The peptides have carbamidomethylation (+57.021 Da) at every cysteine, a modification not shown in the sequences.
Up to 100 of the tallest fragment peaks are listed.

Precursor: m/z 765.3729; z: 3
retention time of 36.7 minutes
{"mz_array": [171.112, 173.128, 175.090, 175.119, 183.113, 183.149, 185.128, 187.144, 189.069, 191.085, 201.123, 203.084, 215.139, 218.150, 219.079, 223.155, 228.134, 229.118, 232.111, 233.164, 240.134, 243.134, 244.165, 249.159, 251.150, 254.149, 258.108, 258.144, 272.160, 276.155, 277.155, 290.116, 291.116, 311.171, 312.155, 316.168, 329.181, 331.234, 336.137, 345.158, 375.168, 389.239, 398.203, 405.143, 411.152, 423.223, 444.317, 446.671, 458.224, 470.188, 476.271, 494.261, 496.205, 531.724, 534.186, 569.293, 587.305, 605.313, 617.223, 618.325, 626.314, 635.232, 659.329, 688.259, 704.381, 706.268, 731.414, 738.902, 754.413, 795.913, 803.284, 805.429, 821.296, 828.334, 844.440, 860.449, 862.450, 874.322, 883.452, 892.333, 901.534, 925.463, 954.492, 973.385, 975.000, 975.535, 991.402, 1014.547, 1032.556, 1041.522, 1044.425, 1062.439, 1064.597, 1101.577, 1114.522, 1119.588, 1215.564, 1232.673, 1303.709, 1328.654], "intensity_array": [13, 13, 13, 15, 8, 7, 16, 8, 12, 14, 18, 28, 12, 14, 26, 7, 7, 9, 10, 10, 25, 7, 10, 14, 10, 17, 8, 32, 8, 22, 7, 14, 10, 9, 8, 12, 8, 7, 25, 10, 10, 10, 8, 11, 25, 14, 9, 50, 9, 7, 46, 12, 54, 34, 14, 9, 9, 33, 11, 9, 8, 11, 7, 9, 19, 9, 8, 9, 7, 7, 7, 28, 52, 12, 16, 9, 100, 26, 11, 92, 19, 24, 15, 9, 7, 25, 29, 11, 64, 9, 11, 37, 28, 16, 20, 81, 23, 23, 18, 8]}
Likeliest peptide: M(+15.99)AADETADAVAISGLGTVESIEK - 99%
Modified residues: oxidation on M1 | Elemental formula: C95H160N24O39S | Cleavages seen: 20 of 22 | Species: Methanothermobacter thermautotrophicus | Precursor neutral mass: 2293.097 Da | Order taken from the database: M1-A2, E22-K23
Annotation:
* 276.155 = y2 +EK
* 389.239 = y3 +I
* 476.271 = y4 +S
* 605.313 = y5 +E
* 704.381 = y6 +V
* 805.429 = y7 +T
* 862.450 = y8 +G
* 975.535 = y9 +L
* 1032.556 = y10 +G
* 1119.588 = y11 +S
* 1232.673 = y12 +I
* 1303.709 = y13 +A
* 219.079 = b2 +M(+15.99)A
* 290.116 = b3 +A
* 405.143 = b4 +D
* 534.186 = b5 +E
* 635.232 = b6 +T
* 706.268 = b7 +A
* 821.296 = b8 +D
* 892.333 = b9 +A
* 991.402 = b10 +V
* 1062.439 = b11 +A
* 258.144 = y2-H2O
* 587.305 = y5-H2O
* 844.440 = y8-H2O
* 1014.547 = y10-H2O
* 1101.577 = y11-H2O
* 470.188 = b5-CH4SO
* 617.223 = b6-H2O
* 688.259 = b7-H2O
* 803.284 = b8-H2O
* 828.334 = b9-CH4SO
* 874.322 = b9-H2O
* 973.385 = b10-H2O
* 1044.425 = b11-H2O
* 191.085 = a2
* 171.112 = internal AV
* 173.128 = internal IS-CO
* 183.113 = internal IS-H2O
* 185.128 = internal AI
* 201.123 = internal IS
* 215.139 = internal IE-CO
* 228.134 = internal GLG
* 229.118 = internal VE
* 243.134 = internal IE
* 254.149 = internal AIS-H2O
* 258.108 = internal AAD
* 272.160 = internal AIS
* 329.181 = internal AISG
Probable second peptide in the scan: MALTCAEFLAFEK [z=2] - b2 203.084, b3 316.168, y3 423.223, y4 494.261, y6 754.413, y7 883.452, y8 954.492, y9 1114.522, y10 1215.564, y11 1328.654

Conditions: Experimental condition: organism: SEM1b microbial consortium (Ruminiclostridium thermocellum, Coprothermobacter proteolyticus, Methanothermobacter thermautotrophicus and others); material: cells from culture; medium: spruce cellulose medium; time: 18 h. The sample was digested using trypsin. Acquisition: HCD on Q Exactive.